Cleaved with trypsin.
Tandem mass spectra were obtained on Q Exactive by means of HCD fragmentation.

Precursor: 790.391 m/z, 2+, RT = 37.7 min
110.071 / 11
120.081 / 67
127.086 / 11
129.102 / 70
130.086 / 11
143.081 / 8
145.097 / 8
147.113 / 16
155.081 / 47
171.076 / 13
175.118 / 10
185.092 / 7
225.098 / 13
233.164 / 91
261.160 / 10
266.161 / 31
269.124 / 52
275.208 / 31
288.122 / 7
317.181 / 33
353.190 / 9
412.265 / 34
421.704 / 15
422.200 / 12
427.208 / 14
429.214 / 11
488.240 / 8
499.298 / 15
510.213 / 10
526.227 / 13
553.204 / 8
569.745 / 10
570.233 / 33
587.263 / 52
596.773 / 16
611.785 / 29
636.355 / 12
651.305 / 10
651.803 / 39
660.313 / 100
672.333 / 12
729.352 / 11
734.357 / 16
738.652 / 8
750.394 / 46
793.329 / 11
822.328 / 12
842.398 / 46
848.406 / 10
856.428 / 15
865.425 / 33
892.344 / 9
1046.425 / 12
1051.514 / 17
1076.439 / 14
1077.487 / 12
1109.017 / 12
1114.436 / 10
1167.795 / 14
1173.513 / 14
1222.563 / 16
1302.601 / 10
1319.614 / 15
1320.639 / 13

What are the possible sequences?
IFPGNWDNHSHKK 99%

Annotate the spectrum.
110.071: imm(H)
120.081: imm(F)
127.086: internal PG-CO
129.102: y1-H2O
130.086: y1-NH3
147.113: y1
155.081: internal PG
225.098: internal HS
233.164: a2
261.160: b2
266.161: internal HK
269.124: internal PGN
275.208: y2
353.190: internal SHK
412.265: y3
499.298: y4
611.785: y10++
636.355: y5
651.305: y11-H2O++
651.803: y11-NH3++
660.313: y11++
750.394: y6
848.406: y7-NH3
865.425: y7
1051.514: y8
1222.563: y10
1302.601: y11-NH3
1319.614: y11

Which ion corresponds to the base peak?
What appears at m/z 660.313 is y11++, namely the last 11 residues (PGNWDNHSHKK), charge 2+.

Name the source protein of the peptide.
Lactadherin (MFGE8, Q08431), residues 343 to 355.

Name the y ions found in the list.
y1, y2, y3, y4, y5, y6, y7, y8, y10 and y11.

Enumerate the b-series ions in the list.
b2.